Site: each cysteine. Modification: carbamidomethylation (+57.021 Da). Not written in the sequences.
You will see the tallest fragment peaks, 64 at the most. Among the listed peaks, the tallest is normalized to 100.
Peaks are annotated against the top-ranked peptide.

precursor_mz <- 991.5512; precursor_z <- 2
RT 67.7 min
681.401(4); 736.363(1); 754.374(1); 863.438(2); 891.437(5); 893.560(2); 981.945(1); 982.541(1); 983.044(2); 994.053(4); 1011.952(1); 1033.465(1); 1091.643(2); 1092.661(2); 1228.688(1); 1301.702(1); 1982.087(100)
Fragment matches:
681.401: y6
736.363: b7-H2O
754.374: b7
863.438: a8
891.437: b8
893.560: y8
982.541: precursor-H2O++
983.044: precursor-NH3++
1091.643: y10
1301.702: b12
1982.087: precursor
Peptide candidates:
* SYIGLGYHPTIVPAPIQR (prob. 60%)
* anything else (prob. 40%)

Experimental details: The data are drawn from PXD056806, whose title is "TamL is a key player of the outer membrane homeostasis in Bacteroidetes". This one is from Flavobacterium johnsoniae. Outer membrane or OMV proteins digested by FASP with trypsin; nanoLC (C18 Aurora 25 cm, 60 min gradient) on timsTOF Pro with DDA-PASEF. The sample: medium: CYE medium. Protease for the digest: trypsin. Mass spectrometer used: timsTOF Pro.